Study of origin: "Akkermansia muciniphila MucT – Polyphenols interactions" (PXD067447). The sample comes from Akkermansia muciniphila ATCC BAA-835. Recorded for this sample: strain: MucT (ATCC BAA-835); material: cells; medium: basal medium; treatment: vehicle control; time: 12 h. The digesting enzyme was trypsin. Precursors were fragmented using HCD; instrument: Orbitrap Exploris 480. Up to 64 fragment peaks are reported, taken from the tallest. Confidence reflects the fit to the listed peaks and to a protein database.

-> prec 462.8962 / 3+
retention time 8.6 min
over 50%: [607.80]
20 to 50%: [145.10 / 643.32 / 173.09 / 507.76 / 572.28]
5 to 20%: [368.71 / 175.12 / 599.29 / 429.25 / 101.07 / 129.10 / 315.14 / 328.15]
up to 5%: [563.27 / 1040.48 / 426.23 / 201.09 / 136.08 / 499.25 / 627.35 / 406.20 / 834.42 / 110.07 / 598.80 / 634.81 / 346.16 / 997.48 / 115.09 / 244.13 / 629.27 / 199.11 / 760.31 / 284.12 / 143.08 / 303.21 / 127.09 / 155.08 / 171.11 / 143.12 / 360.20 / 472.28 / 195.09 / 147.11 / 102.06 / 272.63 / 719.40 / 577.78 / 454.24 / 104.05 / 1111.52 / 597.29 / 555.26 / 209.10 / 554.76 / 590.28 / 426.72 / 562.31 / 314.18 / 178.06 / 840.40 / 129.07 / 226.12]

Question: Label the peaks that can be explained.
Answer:
m/z 102.06: Imm-E
m/z 115.09: int AA-CO
m/z 136.08: Imm-Y
m/z 143.08: int AA
m/z 145.10: a2
m/z 155.08: b2-H2O
m/z 173.09: b2
m/z 175.12: y1
m/z 201.09: int AE
m/z 226.12: b3-H2O
m/z 244.13: b3
m/z 303.21: y2
m/z 360.20: y5-NH3^2
m/z 368.71: y5^2
m/z 426.23: y6^2
m/z 499.25: y7-NH3^2
m/z 507.76: y7^2
m/z 562.31: int NYRK
m/z 563.27: y8-H2O^2
m/z 572.28: y8^2
m/z 598.80: y9-H2O^2
m/z 599.29: y9-NH3^2
m/z 607.80: y9^2
m/z 634.81: y10-NH3^2
m/z 643.32: y10^2
m/z 719.40: y5-NH3
m/z 834.42: y6-NH3
m/z 997.48: y7-NH3

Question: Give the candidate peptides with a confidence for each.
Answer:
1. TAAEYDNYRKR (99%)

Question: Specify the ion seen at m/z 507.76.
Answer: It is y7^2 at m/z 507.76: the last 7 residues (YDNYRKR), charge 2+.